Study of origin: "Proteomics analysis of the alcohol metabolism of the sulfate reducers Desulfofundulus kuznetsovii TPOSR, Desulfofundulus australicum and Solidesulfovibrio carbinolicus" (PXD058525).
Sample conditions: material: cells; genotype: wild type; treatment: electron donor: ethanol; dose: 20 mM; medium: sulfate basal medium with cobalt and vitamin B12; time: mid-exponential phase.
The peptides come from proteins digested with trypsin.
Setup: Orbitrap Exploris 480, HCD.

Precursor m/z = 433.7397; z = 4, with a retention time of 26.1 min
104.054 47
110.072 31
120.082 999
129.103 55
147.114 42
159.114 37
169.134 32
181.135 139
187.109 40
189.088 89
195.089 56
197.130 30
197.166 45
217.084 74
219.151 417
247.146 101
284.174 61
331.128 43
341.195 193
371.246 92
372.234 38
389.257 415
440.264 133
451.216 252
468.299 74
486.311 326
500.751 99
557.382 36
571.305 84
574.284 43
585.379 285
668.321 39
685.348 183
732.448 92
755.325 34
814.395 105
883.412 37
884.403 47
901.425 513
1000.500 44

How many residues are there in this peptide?
It contains 15 residues.

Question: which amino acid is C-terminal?
Lysine (K).

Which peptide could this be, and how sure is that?
1. KFIPVFVSENMVGHK - 0.99

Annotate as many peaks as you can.
- imm(M), 104.054
- imm(H), 110.072
- imm(F), 120.082
- y(1)-H2O, 129.103
- y(1), 147.114
- internal VS-CO, 159.114
- internal PV-CO, 169.134
- internal VS, 187.109
- internal SE-CO, 189.088
- internal GH, 195.089
- internal PV, 197.130
- internal SE, 217.084
- internal VF-CO, 219.151
- internal VF, 247.146
- y(2), 284.174
- internal SEN, 331.128
- y(3), 341.195
- b(3)-H2O, 371.246
- b(3)-NH3, 372.234
- b(3), 389.257
- y(4), 440.264
- y(8)++, 451.216
- b(4)-H2O, 468.299
- b(4), 486.311
- y(9)++, 500.751
- a(5), 557.382
- y(5), 571.305
- y(10)++, 574.284
- b(5), 585.379
- y(6)-NH3, 668.321
- y(6), 685.348
- b(6), 732.448
- y(7), 814.395
- y(8)-H2O, 883.412
- y(8)-NH3, 884.403
- y(8), 901.425
- y(9), 1000.500

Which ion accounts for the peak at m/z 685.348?
m/z 685.348 is y(6): the last 6 residues (NMVGHK), charge 1+.